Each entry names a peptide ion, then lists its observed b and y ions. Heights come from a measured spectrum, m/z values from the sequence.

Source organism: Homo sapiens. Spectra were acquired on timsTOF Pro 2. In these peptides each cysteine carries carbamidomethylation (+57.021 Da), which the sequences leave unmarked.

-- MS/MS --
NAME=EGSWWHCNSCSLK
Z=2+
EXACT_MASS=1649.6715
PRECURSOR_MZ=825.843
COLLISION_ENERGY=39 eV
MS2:
347.229 → 100 y3,
507.260 → 78 y4,
646.262 → 80 b5,
783.321 → 77 b6,
868.365 → 68 y7,
943.352 → 76 b7,
1005.424 → 49 y8,
1144.427 → 45 b9,
1191.503 → 49 y9,
1464.615 → 47 y11

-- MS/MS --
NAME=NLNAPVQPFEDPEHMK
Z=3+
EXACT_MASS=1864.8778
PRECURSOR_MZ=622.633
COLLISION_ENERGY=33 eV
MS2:
228.134 → 89 b2,
342.177 → 53 b3,
413.214 → 73 b4,
415.212 → 41 y3,
443.192 → 84 y7 2+,
510.267 → 59 b5,
516.726 → 45 y8 2+,
565.253 → 63 y9 2+,
609.336 → 62 b6,
641.308 → 100 y5,
727.343 → 69 y12 2+,
737.394 → 28 b7,
762.861 → 66 y13 2+,
819.883 → 67 y14 2+,
834.447 → 45 b8,
885.377 → 62 y7,
1032.446 → 68 y8,
1129.498 → 48 y9,
1356.625 → 42 y11,
1453.678 → 31 y12

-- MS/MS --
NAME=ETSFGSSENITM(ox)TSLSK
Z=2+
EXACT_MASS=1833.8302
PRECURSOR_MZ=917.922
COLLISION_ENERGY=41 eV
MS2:
347.229 → 100 y3,
522.219 → 44 b5,
535.309 → 53 y5,
609.251 → 55 b6,
682.344 → 58 y6,
696.284 → 93 b7,
783.392 → 67 y7,
896.476 → 99 y8,
1226.593 → 78 y11,
1370.647 → 58 y13

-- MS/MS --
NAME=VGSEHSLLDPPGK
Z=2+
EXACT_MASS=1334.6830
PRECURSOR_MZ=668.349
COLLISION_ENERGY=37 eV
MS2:
301.187 → 100 y3,
398.240 → 47 y4,
597.263 → 53 b6,
710.347 → 54 b7,
823.431 → 39 b8,
938.458 → 61 b9,
963.526 → 47 y9

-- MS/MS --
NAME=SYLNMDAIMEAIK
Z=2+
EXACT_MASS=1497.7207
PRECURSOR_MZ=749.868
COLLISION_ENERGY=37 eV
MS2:
251.103 → 68 b2,
260.197 → 33 y2,
331.234 → 31 y3,
364.187 → 58 b3,
460.277 → 68 y4,
478.230 → 53 b4,
591.317 → 65 y5,
609.270 → 17 b5,
704.401 → 36 y6,
724.297 → 12 b6,
775.438 → 68 y7,
795.334 → 22 b7,
890.465 → 100 y8,
908.418 → 16 b8,
1021.506 → 63 y9,
1039.459 → 18 b9,
1135.549 → 98 y10,
1248.633 → 21 y11